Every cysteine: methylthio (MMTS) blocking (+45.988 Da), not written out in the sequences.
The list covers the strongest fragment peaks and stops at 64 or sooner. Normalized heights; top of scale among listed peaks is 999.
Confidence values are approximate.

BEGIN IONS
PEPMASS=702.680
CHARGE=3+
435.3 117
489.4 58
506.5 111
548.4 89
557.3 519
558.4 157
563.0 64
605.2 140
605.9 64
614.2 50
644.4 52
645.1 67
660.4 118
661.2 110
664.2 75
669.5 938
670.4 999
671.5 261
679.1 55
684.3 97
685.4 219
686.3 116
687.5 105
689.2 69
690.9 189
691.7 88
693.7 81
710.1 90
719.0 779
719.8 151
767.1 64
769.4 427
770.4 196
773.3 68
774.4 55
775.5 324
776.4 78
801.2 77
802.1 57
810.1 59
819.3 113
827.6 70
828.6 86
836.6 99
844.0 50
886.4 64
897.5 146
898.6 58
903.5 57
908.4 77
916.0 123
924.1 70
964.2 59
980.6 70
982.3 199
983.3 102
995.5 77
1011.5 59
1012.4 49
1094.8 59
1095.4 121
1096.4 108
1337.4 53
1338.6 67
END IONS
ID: SPCTPEGTYLNQVLPEALK
Confidence: 0.99
Lower-ranked matches: n/a
PTMs: only the fixed ones; Theoretical neutral mass: 2105.0173 Da; Intensity explained: 67%; Backbone bonds with an ion: 10 of 18; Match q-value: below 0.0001; Measured neutral mass: 2105.018 Da
Fragment annotation: y(9)^2 at 506.5; b(10)^2 at 548.4; y(5) at 557.3; y(5) 13C at 558.4; y(10)^2 at 563.0; b(11)^2 at 605.2; y(11)^2 at 644.4; b(12)-H2O^2 at 660.4; b(12)^2 at 669.5; y(6) at 670.4; y(6) 13C at 671.5; b(13)^2 at 719.0; y(7) at 769.4; y(7) 13C at 770.4; b(14)^2 at 775.5; b(8)-H2O at 801.2; b(8) at 819.3; y(15)^2 at 836.6; y(8) at 897.5; y(8) 13C at 898.6; b(17)^2 at 924.1; b(18)^2 at 980.6; b(9) at 982.3; b(9) 13C at 983.3; y(9) at 1011.5; b(10) at 1095.4; b(12) at 1337.4

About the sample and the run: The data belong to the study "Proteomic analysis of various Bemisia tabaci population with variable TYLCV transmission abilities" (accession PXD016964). The sample was prepared from Bemisia tabaci. Sample details: material: whole adult insects; medium: cotton seedlings. Protease used: trypsin. Acquisition was done on LTQ Orbitrap Velos. Fragments were measured at unit resolution, so match them within 0.5 m/z.